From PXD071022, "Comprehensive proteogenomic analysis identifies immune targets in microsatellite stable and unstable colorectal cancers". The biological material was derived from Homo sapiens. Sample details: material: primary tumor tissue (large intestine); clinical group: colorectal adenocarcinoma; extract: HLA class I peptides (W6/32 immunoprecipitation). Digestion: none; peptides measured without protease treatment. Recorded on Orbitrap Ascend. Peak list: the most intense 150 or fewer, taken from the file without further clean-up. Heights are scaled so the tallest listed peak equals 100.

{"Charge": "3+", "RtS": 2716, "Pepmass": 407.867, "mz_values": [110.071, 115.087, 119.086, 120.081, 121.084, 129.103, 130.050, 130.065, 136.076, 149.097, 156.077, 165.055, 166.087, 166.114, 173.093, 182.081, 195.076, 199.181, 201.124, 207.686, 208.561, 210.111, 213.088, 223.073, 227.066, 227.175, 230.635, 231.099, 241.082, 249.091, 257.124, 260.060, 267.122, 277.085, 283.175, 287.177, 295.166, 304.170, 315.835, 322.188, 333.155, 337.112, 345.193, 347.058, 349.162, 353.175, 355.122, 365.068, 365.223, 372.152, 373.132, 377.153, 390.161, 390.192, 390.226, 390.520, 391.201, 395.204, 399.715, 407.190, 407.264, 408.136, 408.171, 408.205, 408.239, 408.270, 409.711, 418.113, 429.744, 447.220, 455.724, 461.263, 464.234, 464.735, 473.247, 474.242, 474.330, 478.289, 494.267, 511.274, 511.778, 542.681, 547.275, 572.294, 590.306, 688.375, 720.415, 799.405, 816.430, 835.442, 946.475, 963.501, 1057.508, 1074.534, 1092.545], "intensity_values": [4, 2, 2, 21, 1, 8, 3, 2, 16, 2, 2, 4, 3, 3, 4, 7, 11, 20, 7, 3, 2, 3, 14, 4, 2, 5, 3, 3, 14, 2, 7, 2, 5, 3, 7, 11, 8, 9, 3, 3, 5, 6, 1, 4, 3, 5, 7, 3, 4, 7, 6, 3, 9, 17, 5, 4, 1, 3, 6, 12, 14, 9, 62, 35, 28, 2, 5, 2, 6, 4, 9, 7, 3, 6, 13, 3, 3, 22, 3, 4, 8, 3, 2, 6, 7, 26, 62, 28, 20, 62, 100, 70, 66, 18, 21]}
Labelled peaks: 946.475 is y7-NH3 | 963.501 is y7 | 835.442 is y6 | 720.415 is y5 | 478.289 is y3 | 1092.545 is y8 | 120.081 is imm F | 1074.534 is y8-H2O | 241.082 is b2-H2O | 473.247 is y7-H2O++ | 304.170 is y4++ | 295.166 is y4-H2O++ | 590.306 is y4-NH3 | 461.263 is y3-NH3 | 409.711 is y6-NH3++ | 322.188 is y2 | 231.099 is a2 | 166.087 is y1 | 121.084 is imm F 13C
Peptide call: EEQDLERRF (confidence 0.99)
Elemental formula: C51H80N16O19
Theoretical neutral mass: 1220.5786 Da
Backbone bonds with an ion: 8 of 8
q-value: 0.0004
Source protein: EH domain-binding protein 1-like protein 1 (EHBP1L1, Q8N3D4)
Residues: 1430-1438
Measured neutral mass: 1220.579 Da